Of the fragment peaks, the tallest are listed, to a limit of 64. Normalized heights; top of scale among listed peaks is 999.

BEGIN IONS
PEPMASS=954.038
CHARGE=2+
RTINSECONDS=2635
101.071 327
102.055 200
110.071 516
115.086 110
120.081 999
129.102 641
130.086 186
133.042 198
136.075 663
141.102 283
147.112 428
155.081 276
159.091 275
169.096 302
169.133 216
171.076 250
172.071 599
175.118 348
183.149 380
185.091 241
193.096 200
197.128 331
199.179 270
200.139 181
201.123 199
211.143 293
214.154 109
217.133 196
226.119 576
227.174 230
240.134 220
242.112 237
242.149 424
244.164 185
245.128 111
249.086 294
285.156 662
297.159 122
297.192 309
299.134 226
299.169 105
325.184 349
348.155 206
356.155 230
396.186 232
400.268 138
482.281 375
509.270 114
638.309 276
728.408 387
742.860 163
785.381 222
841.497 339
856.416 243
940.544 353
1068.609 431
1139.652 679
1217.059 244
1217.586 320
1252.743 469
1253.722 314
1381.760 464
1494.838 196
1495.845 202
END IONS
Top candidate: GNLQLELAQVLAQERPK (prob. 99%)
Modified residues: none
Molecular formula: C83H143N25O26
Neutral mass: 1906.061 Da
Order not fixed by the main ion series: G1-N2, A12-E14
Labelled peaks: 1139.652 is y10, 285.156 is b3, 129.102 is y1-H2O, 172.071 is b2, 1252.743 is y11, 1381.760 is y12, 1068.609 is y9, 147.112 is y1, 728.408 is y6, 940.544 is y8, 841.497 is y7, 101.071 is imm Q, 638.309 is b6-NH3, 396.186 is b4-NH3, 1495.845 is y13 isotope, 102.055 is imm E, 1494.838 is y13, 130.086 is y1-NH3, 244.164 is y2, 400.268 is y3, 509.270 is b5-NH3, 299.169 is internal AQV

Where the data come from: Species of origin: Homo sapiens. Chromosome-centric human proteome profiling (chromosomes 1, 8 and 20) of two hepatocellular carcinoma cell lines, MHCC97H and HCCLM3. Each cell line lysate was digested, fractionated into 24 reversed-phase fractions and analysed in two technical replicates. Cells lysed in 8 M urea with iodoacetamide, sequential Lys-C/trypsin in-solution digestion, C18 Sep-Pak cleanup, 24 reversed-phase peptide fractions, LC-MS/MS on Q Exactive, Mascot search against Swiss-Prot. Recorded for this sample: run type: fraction series; strain: HCCLM3; material: cells; health: hepatocellular carcinoma; method: Q Exactive, data-dependent LC-MS/MS. The peptide ions were fragmented by HCD.